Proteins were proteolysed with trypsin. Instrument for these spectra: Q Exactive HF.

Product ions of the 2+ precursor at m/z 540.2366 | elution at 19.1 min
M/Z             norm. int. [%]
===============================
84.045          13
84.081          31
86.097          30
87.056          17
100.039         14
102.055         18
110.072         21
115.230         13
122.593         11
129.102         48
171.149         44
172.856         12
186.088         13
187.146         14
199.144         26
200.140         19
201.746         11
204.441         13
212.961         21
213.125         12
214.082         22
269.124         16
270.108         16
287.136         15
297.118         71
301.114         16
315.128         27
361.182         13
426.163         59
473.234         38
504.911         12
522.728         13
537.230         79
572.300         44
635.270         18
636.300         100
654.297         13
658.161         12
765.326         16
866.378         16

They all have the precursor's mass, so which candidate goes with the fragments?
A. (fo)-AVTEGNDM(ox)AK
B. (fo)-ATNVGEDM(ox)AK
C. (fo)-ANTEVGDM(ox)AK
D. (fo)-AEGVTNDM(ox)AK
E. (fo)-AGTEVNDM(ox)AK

C, i.e. (fo)-ANTEVGDM(ox)AK. Count the b and y ions that match: 1 for A, 2 for B, 7 for C, 1 for D and 1 for E.

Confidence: probable
What each peak is: y5 (537.230), y5(2+) (269.124), y6 (636.300), y8 (866.378), b1 (100.039), b2 (214.082), b3 (315.128), y1-H2O (129.102), y2-H2O (200.140), y5-CH4SO (473.234), y6-CH4SO (572.300), b3-H2O (297.118), b4-H2O (426.163), a2 (186.088), a3 (287.136), immonium E-H2O (84.045), immonium K-NH3 (84.081), immonium N (87.056), immonium E (102.055)